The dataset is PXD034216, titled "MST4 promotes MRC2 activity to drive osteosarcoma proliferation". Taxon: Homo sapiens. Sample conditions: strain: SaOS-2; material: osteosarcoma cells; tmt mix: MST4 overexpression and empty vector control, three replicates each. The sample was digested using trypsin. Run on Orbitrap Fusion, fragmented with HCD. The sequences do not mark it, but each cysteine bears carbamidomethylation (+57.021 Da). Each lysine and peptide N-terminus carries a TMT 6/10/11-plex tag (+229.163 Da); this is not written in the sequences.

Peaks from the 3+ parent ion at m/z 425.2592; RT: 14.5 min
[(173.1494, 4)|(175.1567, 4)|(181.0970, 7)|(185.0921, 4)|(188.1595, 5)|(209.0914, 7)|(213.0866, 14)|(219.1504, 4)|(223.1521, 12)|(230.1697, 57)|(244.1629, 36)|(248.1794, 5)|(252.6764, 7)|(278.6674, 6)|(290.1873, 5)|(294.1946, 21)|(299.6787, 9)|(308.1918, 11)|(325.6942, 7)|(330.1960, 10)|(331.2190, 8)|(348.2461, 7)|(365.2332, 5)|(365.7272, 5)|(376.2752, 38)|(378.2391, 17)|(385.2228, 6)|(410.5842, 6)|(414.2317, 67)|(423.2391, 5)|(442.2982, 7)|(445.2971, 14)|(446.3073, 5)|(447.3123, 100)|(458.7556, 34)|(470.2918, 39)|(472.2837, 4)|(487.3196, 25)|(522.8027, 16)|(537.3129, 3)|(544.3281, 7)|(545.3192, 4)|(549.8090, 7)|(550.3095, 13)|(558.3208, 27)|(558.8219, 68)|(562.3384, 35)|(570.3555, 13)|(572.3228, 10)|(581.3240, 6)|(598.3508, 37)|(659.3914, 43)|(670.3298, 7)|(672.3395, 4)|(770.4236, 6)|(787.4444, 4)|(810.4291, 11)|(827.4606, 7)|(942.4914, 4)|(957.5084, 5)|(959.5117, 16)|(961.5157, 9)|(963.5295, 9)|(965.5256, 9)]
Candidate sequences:
1. TRQPDAK [0.99]
PTMs: only the fixed ones
Monoisotopic mass: 1272.7556 Da
Matched intensity: 57%
Bonds covered: 6 of 6
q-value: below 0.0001
Species: Homo sapiens
Observed mass: 1272.756 Da
Annotation:
- y1, 376.2752
- y2, 447.3123
- y3, 562.3384
- y4, 659.3914
- y4++, 330.1960
- y5, 787.4444
- y6++, 472.2837
- b1, 331.2190
- b2, 487.3196
- b2++, 244.1629
- b3++, 308.1918
- b5, 827.4606
- b5++, 414.2317
- y3-H2O, 544.3281
- y5-NH3, 770.4236
- y5-H2O++, 385.2228
- b2-NH3, 470.2918
- b3-NH3, 598.3508
- b3-NH3++, 299.6787
- b5-NH3, 810.4291
- PD-CO internal, 185.0921
- PD internal, 213.0866
- cleaved tag, 230.1697